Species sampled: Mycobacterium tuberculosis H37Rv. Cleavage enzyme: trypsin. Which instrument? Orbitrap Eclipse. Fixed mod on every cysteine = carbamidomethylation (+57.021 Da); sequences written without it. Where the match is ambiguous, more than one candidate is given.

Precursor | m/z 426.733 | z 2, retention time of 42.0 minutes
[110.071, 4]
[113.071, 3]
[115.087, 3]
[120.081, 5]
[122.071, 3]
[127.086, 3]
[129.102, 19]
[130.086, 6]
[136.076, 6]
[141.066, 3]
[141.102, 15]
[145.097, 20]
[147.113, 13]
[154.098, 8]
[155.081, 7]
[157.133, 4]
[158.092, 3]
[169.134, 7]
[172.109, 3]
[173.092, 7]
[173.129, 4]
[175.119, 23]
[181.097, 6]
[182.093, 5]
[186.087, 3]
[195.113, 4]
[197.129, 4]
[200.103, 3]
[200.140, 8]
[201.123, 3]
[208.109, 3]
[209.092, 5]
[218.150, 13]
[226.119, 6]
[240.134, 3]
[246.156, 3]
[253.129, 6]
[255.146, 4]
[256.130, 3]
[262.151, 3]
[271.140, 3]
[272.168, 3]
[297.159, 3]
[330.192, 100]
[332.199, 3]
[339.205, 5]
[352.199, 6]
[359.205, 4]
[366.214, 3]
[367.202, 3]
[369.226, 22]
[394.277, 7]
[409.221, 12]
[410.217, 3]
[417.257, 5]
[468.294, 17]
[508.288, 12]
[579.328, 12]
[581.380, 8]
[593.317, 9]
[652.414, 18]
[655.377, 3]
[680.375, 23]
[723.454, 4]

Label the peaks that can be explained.
175.119 y1 | 680.375 y6 | 145.097 a2 | 508.288 y4 | 579.328 y5 | 409.221 y3 | 155.081 b2-H2O | 173.092 b2 | 120.081 imm F | 367.202 y7-H2O²⁺ | 158.092 y1-NH3 | 256.130 b3-H2O | 262.151 y2

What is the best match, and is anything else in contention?
1. TATAVFSR (prob. 0.99)
Likely also present: QAAIVPPR (2+, m/z 426.26): 200.103 b2 | 271.140 b3 | 369.226 y3 | 468.294 y4 | 581.380 y5 | 652.414 y6 | 723.454 y7